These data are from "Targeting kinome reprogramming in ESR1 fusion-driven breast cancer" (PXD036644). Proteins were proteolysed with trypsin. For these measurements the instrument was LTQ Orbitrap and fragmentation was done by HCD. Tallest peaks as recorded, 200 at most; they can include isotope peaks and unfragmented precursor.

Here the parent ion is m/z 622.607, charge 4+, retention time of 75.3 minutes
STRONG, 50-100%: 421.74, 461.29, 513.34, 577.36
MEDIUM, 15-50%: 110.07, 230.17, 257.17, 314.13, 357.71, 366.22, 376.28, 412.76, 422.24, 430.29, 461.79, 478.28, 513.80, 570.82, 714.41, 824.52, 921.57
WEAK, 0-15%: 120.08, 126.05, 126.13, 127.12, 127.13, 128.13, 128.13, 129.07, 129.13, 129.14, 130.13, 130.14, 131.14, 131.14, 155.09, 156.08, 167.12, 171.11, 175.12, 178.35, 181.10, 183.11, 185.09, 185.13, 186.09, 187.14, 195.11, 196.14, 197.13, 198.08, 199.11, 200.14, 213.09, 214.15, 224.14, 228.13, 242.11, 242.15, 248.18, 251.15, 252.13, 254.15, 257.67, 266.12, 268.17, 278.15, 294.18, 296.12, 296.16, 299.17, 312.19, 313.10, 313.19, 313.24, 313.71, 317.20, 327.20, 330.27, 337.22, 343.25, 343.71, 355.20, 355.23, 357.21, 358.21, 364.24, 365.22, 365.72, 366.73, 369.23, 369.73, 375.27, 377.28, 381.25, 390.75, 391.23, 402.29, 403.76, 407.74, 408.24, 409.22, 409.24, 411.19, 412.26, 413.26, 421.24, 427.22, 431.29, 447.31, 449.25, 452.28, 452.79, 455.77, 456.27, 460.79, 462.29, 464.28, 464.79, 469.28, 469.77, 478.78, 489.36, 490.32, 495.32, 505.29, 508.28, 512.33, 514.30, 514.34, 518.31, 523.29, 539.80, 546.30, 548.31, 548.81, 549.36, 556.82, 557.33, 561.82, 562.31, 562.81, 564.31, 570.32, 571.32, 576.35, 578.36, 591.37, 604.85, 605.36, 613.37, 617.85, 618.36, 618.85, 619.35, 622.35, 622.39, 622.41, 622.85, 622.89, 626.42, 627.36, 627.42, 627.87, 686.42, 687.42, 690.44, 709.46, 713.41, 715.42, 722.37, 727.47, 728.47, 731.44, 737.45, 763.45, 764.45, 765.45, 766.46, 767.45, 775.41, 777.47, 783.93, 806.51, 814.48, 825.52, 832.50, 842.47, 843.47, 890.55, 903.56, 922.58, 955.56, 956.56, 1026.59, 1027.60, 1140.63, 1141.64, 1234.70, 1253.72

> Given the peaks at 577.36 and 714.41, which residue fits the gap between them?
Gap: 137.05 | Match: histidine (H) | Residue mass: 137.06

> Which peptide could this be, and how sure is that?
(tmt)-SIFHQLANLPTDPPTIHK(tmt)
Assignment confidence: 99%

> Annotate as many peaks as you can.
376.28 y_1
513.34 y_2
257.17 y_2++
626.42 y_3
313.71 y_3++
727.47 y_4
364.24 y_4++
824.52 y_5
412.76 y_5++
921.57 y_6
461.29 y_6++
1234.70 y_9
617.85 y_9++
317.20 b_1
430.29 b_2
577.36 b_3
714.41 b_4
357.71 b_4++
842.47 b_5
421.74 b_5++
955.56 b_6
478.28 b_6++
1026.59 b_7
513.80 b_7++
1140.63 b_8
570.82 b_8++
1253.72 b_9
627.36 b_9++
783.93 b_12++
495.32 y_2-H2O
709.46 y_4-H2O
355.23 y_4-H2O++
806.51 y_5-H2O
403.76 y_5-H2O++
903.56 y_6-H2O
452.28 y_6-H2O++
814.48 y_13-H2O++
469.28 b_6-H2O++
469.77 b_6-NH3++
505.29 b_7-NH3++
561.82 b_8-H2O++
562.31 b_8-NH3++
775.41 b_12-NH3++
402.29 a_2
549.36 a_3
686.42 a_4
167.12 PP-CO internal
171.11 PT-CO internal
181.10 PT-H2O internal
185.09 DP-CO internal
185.13 LA internal
186.09 AN internal
195.11 PP internal
199.11 PT internal
200.14 NL-CO internal
213.09 DP internal
214.15 QL-CO internal
228.13 NL internal
242.15 QL internal
251.15 IH internal
266.12 HQ internal
278.15 PPT-H2O internal
294.18 LPT-H2O internal
296.12 PTD-H2O internal
296.16 PPT internal
299.17 LAN internal
312.19 LPT internal
313.19 QLA internal
314.13 PTD internal
409.24 PPTI internal
411.19 PTDP internal
412.26 LANL internal
427.22 LPTD internal
449.25 PTIH internal
546.30 PPTIH internal
110.07 Imm-H
120.08 Imm-F
230.17 cleaved tag
126.13 reporter ion
127.12 reporter ion
127.13 reporter ion
128.13 reporter ion
128.13 reporter ion
129.13 reporter ion
129.14 reporter ion
130.13 reporter ion
130.14 reporter ion
131.14 reporter ion
131.14 reporter ion
257.67 y_2++ isotope
358.21 b_4++ isotope
377.28 y_1 isotope
413.26 y_5++ isotope
422.24 b_5++ isotope
431.29 b_2 isotope
452.79 y_6-H2O++ isotope
461.79 y_6++ isotope
462.29 y_6++ 2nd isotope
478.78 b_6++ isotope
514.30 b_7++ isotope
514.34 y_2 isotope
562.81 b_8-NH3++ isotope
571.32 b_8++ isotope
578.36 b_3 isotope
618.36 y_9++ isotope
627.42 y_3 isotope
627.87 b_9++ isotope
687.42 a_4 isotope
715.42 b_4 isotope
728.47 y_4 isotope
825.52 y_5 isotope
843.47 b_5 isotope
922.58 y_6 isotope
956.56 b_6 isotope
1027.60 b_7 isotope
1141.64 b_8 isotope

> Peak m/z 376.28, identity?
m/z 376.28 is labelled y_1, which refers to the last residue (K), charge 1+.

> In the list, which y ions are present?
y1, y2, y3, y4, y5, y6 and y9.

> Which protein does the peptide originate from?
Protein HID1 (HID1, Q8IV36, Homo sapiens), residues 559 to 576.

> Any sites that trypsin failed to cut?
No site was missed.